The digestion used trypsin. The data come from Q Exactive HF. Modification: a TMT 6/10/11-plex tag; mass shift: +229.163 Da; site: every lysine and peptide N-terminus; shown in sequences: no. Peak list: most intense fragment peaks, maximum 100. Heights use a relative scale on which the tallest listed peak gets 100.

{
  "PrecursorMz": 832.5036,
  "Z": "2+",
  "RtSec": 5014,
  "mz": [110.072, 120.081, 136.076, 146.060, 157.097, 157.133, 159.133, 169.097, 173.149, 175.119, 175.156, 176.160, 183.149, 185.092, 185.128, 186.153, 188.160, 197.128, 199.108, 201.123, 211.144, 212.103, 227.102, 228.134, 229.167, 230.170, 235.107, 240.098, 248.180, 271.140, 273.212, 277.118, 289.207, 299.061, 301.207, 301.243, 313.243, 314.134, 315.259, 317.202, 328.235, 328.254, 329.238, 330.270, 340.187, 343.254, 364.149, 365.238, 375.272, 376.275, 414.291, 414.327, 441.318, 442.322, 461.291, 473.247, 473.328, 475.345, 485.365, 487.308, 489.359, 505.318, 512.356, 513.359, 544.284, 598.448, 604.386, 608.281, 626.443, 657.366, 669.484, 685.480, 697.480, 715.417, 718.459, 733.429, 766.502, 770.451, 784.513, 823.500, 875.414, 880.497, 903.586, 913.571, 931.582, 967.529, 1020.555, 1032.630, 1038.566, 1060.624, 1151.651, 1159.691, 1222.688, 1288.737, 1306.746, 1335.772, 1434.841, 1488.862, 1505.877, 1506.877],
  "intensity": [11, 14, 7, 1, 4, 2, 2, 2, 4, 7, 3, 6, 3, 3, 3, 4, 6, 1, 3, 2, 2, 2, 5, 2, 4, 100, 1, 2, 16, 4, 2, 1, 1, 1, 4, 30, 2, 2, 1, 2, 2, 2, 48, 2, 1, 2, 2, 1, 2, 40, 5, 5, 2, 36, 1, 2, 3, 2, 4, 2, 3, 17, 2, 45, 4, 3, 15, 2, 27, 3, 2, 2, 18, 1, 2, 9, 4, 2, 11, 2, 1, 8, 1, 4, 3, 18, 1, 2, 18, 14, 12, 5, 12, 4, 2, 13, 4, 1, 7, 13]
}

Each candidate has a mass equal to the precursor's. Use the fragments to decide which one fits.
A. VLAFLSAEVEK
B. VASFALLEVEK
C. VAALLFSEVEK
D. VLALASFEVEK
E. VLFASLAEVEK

Option D. Match counts for b and y ions: 14 for A, 11 for B, 12 for C, 20 for D and 12 for E.

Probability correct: 99%
Assignments: 120.08 = imm(F), 157.13 = internal LA-28, 185.13 = internal LA, 230.17 = tag ion, 235.11 = internal SF, 277.12 = internal FE, 301.24 = a1, 329.24 = b1, 364.15 = internal SFE, 376.28 = y1, 414.33 = a2, 442.32 = b2, 485.37 = a3, 487.31 = y2-18, 505.32 = y2, 513.36 = b3, 598.45 = a4, 604.39 = y3, 626.44 = b4, 669.48 = a5, 697.48 = b5, 715.42 = y4-18, 733.43 = y4, 766.50 = b6-18, 784.51 = b6, 823.50 = parent-18^2, 880.50 = y5, 903.59 = a7, 913.57 = b7-18, 931.58 = b7, 967.53 = y6, 1020.56 = y7-18, 1032.63 = a8, 1038.57 = y7, 1060.62 = b8, 1151.65 = y8, 1159.69 = b9, 1222.69 = y9, 1288.74 = b10, 1335.77 = y10